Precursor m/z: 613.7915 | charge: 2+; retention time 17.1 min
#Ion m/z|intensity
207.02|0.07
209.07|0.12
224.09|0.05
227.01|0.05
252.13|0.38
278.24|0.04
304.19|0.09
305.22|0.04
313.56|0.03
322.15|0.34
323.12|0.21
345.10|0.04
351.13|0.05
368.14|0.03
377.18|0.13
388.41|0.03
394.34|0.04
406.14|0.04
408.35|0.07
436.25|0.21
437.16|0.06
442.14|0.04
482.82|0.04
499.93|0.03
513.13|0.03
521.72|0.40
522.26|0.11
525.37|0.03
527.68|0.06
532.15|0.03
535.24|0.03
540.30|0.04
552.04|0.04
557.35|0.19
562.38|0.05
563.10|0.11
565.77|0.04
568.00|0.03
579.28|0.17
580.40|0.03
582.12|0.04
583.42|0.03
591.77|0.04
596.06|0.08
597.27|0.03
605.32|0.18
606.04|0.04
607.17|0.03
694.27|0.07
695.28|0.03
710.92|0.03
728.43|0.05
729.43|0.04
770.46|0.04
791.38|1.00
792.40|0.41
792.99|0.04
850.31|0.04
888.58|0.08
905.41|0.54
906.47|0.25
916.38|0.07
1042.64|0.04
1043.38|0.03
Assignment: IAHNPDSDTTR [99%]
Mods: none; Elemental formula: C49H79N17O20; Theoretical neutral mass: 1225.5687 Da; Error: -0.2 ppm; Matched intensity: 58%; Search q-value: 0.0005; Protein match: Large ribosomal subunit protein uL2z (RPL8A, P46286); Residues: 137-147; Measured neutral mass: 1225.568 Da
Peak identities: 377.18 is y3 | 579.28 is y5 | 694.27 is y6 | 791.38 is y7 | 905.41 is y8 | 521.72 is y9^2 | 557.35 is y10^2 | 322.15 is b3 | 436.25 is b4 | 850.31 is b8 | 304.19 is b3-H2O | 437.16 is b4 isotope | 580.40 is y5 isotope | 695.28 is y6 isotope | 792.40 is y7 isotope | 906.47 is y8 isotope

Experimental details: The sample comes from Arabidopsis thaliana. Recorded for this sample: genotype: DCS5 overexpression (YFP tag); treatment: immunoprecipitation bait DCS5 (YFP tag). Digested with trypsin. Fragmentation by HCD; spectra measured on Orbitrap Fusion. Fragment m/z values are accurate only to about 0.5.